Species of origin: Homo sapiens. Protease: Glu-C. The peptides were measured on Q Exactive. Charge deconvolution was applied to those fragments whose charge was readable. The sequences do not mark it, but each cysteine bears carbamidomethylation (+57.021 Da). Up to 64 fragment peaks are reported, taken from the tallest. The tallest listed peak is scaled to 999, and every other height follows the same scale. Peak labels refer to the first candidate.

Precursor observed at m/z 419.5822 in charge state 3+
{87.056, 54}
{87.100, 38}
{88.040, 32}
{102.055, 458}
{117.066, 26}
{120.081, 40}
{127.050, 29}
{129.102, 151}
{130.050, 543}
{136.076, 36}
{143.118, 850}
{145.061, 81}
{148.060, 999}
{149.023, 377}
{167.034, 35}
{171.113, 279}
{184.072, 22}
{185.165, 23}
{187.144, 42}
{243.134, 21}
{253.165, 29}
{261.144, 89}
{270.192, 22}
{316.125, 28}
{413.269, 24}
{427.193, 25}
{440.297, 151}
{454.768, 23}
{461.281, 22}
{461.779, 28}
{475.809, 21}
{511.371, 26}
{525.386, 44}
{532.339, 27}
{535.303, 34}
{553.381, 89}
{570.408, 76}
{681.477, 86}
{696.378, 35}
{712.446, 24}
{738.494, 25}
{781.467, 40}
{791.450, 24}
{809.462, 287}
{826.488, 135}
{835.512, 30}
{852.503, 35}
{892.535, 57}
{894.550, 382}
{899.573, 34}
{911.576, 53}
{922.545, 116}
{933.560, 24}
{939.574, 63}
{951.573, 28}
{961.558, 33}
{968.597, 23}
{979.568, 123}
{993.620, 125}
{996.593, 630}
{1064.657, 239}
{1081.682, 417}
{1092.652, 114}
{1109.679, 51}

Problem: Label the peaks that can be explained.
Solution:
y1+: 148.060
y2+: 261.144
b2+: 171.113
b4+: 440.297
b5+: 553.381
b6+: 681.477
b7+: 738.494
b8++: 413.269
b10+: 996.593
b11+: 1109.679
y1-H2O+: 130.050
y2-H2O+: 243.134
y10-NH3++: 535.303
b10-NH3+: 979.568
b11-NH3+: 1092.652
a2+: 143.118
a5+: 525.386
a10+: 968.597
a11+: 1081.682
int. GS-CO: 117.066
int. GS-H2O: 127.050
int. GS: 145.061
int. LR: 270.192
int. GSGN: 316.125
int. LRLK: 511.371
Imm-N: 87.056
Imm-E: 102.055

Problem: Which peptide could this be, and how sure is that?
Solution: AVLRLKGSGNLE
ID confidence: confident, 99%

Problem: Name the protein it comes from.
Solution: T-complex protein 1 subunit beta (CCT2, P78371), residues 186 to 197.

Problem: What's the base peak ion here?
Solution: That peak, m/z 148.060, is y1+: the last residue (E), charge 1+.

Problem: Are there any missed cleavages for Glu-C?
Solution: No, none.